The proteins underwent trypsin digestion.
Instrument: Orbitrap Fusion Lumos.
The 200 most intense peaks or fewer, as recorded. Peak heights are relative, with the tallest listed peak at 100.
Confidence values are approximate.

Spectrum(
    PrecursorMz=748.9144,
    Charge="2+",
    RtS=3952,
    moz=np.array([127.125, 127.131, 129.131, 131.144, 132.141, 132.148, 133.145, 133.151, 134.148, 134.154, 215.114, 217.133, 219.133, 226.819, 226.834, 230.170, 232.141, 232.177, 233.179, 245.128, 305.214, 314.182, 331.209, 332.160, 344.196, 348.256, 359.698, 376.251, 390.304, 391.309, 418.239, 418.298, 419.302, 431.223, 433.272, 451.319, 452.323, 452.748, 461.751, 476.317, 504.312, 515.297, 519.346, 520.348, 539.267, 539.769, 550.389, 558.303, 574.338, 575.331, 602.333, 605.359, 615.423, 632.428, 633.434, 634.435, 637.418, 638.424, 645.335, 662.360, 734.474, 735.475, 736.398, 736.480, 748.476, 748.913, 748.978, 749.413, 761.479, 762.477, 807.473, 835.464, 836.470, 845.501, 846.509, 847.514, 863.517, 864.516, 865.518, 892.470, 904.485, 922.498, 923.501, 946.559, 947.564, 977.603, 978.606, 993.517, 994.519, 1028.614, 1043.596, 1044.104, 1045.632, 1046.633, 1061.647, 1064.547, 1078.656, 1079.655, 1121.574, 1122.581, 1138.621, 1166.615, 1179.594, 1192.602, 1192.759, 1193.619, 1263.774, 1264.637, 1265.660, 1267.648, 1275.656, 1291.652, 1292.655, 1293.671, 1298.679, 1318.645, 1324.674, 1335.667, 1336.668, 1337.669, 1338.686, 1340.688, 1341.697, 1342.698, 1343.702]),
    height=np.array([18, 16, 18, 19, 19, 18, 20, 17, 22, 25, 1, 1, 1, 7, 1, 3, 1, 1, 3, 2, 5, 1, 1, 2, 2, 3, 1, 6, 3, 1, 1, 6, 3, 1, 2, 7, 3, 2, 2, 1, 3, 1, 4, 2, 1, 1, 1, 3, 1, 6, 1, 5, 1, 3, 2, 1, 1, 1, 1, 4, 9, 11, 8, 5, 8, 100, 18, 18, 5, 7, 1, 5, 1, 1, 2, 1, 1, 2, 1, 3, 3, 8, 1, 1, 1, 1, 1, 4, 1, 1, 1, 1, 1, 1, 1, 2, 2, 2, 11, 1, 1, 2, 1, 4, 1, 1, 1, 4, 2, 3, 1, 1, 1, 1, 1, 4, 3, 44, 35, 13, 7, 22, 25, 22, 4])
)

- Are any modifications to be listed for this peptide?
  Yes, list a TMTpro tag on the N-terminus.

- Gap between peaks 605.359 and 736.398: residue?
  Measured gap 131.039 versus residue mass 131.040: a match to methionine (M).

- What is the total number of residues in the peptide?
  12 amino acid residues.

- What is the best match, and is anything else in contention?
  [+304.2071]-AGATMVSPFVGR
P(correct): 0.99

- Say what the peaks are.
  748.913: parent++
134.154: tag reporter
134.148: tag reporter
133.145: tag reporter
131.144: tag reporter
132.141: tag reporter
132.148: tag reporter
749.413: parent++ isotope
127.125: tag reporter
129.131: tag reporter
133.151: tag reporter
127.131: tag reporter
1121.574: y11
922.498: b7
736.398: b5
575.331: y5
376.251: b1
835.464: b6
305.214: intact tag
605.359: b4
662.360: y6
993.517: y9
558.303: y5-NH3
504.312: b3
892.470: y8
348.256: a1
904.485: b7-H2O
1064.547: y10
433.272: b2
332.160: int(SPF)
1166.615: b9
344.196: int(PFV)
1122.581: y11 isotope
476.317: a3
232.141: y2
645.335: y6-NH3
314.182: y3-NH3
331.209: y3
215.114: y2-NH3
807.473: a6
923.501: b7 isotope
994.519: y9 isotope
836.470: b6 isotope
1138.621: a9
Looks chimeric with: [+304.2071]-LTIEPSVK[+304.2071] (2+, m/z 747.97): y1 451.319, b2 519.346, y2 550.389, b3 632.428, y3 637.418, y4 734.474, y5 863.517